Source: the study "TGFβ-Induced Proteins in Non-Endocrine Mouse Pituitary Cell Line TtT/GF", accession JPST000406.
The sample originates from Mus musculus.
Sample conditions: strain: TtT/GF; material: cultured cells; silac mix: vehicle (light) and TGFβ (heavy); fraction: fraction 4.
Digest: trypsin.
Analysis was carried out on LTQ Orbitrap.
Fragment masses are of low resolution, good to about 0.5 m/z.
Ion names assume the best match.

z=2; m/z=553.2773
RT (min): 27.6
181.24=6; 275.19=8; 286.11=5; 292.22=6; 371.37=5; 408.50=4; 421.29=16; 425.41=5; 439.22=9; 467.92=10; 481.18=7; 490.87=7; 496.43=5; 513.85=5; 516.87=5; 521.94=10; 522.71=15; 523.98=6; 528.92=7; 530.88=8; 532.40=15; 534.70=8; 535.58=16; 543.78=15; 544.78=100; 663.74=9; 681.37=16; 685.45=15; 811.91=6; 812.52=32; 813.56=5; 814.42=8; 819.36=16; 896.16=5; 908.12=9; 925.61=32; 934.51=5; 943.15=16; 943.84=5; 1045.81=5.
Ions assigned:
181.24	y1
425.41	y3
685.45	y5
814.42	y6
292.22	b2
421.29	b3
681.37	b5
812.52	b6
925.61	b7
275.19	b2-NH3
532.40	b4-H2O
813.56	b6 13C
ID: R[Label:13C(6)]EEEMMIR[Label:13C(6)], 99%
Chemical formula: C31[13C]12H76N14O15S2 | Monoisotopic mass: 1104.5459 Da | Mass error: -5.3 ppm | Share of listed intensity explained: 34% | Bond coverage: 5 of 7 | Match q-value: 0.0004 | Source protein: Splicing factor, proline- and glutamine-rich (Sfpq, Q8VIJ6) | Location: 566-573 | Protein's organism: Mus musculus | Measured neutral mass: 1104.540 Da